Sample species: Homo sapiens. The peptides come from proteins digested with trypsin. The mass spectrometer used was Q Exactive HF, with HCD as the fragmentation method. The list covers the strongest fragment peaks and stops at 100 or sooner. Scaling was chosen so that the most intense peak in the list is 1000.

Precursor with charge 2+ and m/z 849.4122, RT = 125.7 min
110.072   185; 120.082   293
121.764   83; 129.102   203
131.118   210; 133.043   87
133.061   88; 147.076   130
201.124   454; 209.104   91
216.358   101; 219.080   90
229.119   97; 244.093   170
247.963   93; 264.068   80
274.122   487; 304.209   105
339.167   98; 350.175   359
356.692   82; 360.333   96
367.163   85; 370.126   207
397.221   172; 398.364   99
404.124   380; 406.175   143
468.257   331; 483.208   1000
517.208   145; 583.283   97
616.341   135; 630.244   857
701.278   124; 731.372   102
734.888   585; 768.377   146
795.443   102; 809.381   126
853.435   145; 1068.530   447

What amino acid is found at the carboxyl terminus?
Glutamine (Q)

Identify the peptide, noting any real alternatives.
IC[Carbamidomethyl]DQISDAVLDAHLQ (99%)

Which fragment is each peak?
110.072: imm. H; 133.043: imm. C(cam); 147.076: y1; 274.122: b2; 397.221: y3; 404.124: int C[Carbamidomethyl]DQ; 468.257: y4; 517.208: b4; 583.283: y5; 795.443: y7; 1068.530: y10

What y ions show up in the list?
y1, y3, y4, y5, y7 and y10.

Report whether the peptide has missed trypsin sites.
None were missed.